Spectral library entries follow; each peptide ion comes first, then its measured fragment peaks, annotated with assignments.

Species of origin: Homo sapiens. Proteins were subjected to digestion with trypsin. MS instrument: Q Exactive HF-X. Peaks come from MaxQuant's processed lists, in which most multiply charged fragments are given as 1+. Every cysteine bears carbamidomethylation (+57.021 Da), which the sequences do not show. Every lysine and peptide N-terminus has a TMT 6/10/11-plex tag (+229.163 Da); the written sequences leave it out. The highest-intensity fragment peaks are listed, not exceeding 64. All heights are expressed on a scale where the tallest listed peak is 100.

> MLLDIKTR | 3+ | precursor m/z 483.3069
(104.053,2) = immonium M
(112.087,4) = immonium R-NH3
(115.087,2)
(116.071,2)
(144.077,2)
(158.092,5) = y1-NH3
(175.119,22) = y1
(176.160,2)
(188.160,3)
(203.085,3)
(204.082,2)
(230.170,31) = cleaved tag
(259.140,5) = y2-NH3
(276.167,4) = y2
(316.166,2)
(333.215,6) = a1
(342.202,2) = int. LLD
(361.210,16) = b1
(376.275,4)
(386.260,5)
(446.300,3) = a2
(471.349,3) = int. IK
(474.295,21) = b2
(489.359,2)
(514.319,2)
(528.334,3)
(571.355,2)
(587.378,30) = b3
(592.389,3)
(616.400,6) = y3-NH3
(630.420,2)
(633.425,3) = y3
(702.406,44) = b4
(702.483,3)
(729.482,3) = y4-NH3
(746.509,73) = y4
(815.489,4) = b5
(833.520,2)
(844.508,3) = y5-NH3
(861.536,2) = y5
(862.539,4)
(930.576,2)
(975.623,5)
(1015.624,3)
(1061.618,2)
(1087.704,2) = y7
(1088.707,11)
(1115.626,4)
(1132.656,11)
(1134.651,7)
(1139.669,5)
(1145.758,6)
(1171.745,4)
(1219.747,8)
(1246.810,2)
(1247.758,2)
(1273.758,11)
(1276.765,3)
(1290.781,70)
(1294.791,14)
(1318.777,3)
(1404.883,5)
(1430.899,2)
(1448.910,100)
Match confidence: 99%